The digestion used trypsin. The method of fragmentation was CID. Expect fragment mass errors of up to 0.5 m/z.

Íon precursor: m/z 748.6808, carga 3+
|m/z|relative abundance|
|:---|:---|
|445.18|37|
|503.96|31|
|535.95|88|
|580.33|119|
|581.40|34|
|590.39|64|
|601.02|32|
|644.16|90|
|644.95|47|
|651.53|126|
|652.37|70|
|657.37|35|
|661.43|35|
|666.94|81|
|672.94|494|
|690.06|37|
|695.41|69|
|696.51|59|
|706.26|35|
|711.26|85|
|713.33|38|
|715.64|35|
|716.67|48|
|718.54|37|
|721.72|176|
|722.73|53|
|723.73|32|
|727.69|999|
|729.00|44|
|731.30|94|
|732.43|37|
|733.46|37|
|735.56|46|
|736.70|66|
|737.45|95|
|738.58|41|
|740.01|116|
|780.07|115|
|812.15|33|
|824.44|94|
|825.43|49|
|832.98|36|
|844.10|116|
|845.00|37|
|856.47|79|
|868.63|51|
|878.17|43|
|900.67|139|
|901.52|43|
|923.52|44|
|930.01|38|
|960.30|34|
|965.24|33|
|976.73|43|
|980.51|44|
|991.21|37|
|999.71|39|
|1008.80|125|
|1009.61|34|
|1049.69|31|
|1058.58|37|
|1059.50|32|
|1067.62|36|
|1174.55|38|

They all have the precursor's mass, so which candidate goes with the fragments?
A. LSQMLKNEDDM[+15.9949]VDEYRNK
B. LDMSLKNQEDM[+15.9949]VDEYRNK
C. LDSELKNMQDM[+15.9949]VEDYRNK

Option: C; peptide: LDSELKNMQDM[+15.9949]VEDYRNK. Looking at matched b and y ions, we get 11 for A, 14 for B and 19 for C.

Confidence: almost certain
Ions assigned: 445.18 b4+, 535.95 y8++, 580.33 y4+, 581.40 y4+ 13C, 657.37 y10++, 661.43 b11++, 672.94 y16+++, 695.41 y5+, 711.26 b12++ or y17+++, 780.07 y12++, 824.44 y6+, 825.43 y6+ 13C, 832.98 b14++, 844.10 y13++, 900.67 y14++, 923.52 y7+, 1008.80 y16++, 1049.69 b17++, 1174.55 b10+